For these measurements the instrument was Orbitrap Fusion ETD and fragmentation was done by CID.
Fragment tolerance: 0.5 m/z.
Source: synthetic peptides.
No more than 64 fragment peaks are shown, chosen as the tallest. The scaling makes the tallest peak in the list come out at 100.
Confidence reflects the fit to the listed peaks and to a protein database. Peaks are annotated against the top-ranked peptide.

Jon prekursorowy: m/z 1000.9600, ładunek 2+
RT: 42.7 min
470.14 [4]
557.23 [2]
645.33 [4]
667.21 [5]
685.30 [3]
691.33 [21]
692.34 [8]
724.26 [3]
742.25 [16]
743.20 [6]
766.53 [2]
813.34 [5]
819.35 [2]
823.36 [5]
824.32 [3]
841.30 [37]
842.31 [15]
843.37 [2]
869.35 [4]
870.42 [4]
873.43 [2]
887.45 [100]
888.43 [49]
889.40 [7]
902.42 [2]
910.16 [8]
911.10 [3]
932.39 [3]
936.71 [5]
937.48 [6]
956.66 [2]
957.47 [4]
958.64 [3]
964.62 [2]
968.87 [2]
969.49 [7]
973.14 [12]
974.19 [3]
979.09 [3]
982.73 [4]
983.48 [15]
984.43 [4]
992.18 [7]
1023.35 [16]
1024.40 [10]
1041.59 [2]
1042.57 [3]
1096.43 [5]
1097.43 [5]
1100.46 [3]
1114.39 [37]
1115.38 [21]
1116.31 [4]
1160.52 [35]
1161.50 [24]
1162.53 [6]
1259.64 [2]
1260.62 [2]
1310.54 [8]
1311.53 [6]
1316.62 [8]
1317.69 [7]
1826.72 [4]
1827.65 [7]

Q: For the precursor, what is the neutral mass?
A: By the relation M = (m/z − 1.00728) × 2, M is 1999.905 Da.

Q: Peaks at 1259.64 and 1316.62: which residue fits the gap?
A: The difference is 56.98, which corresponds to glycine (G), residue mass 57.02.

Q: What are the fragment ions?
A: {"y6": 691.33, "y8 +PV": 887.45, "y10 +C(cam)I": 1160.52, "y11 +V": 1259.64, "y12 +G": 1316.62, "y14(2+) +SQ": 766.53, "b5": 470.14, "b6 +S": 557.23, "b7 +Q": 685.30, "b8 +G": 742.25, "b9 +V": 841.30, "b11 +C(cam)I": 1114.39, "b13 +PV": 1310.54, "b18": 1826.72, "y8-H2O": 869.35, "y8-NH3": 870.42, "y9-NH3": 983.48, "b7-H2O": 667.21, "b8-H2O": 724.26, "b9-H2O": 823.36, "b11-H2O": 1096.43, "a9": 813.34, "y6 isotope": 692.34, "b8 isotope": 743.20, "b9 isotope": 842.31, "y8 isotope": 888.43, "b11 isotope": 1115.38, "y10 isotope": 1161.50, "y11 isotope": 1260.62, "b13 isotope": 1311.53, "y12 isotope": 1317.69}

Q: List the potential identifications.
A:
* (pyro)-QAGDDSQGVC(cam)IPVGSC(cam)LVR (99%)

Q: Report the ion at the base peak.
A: m/z 887.45: y8, the last 8 residues (PVGSCLVR), charge 1+.

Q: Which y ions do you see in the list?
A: y6, y8, y10, y11, y12 and y14.

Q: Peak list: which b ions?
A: b5, b6, b7, b8, b9, b11, b13 and b18.

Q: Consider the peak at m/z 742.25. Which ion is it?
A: Peak at m/z 742.25, assigned b8: the first 8 residues (QAGDDSQG), charge 1+.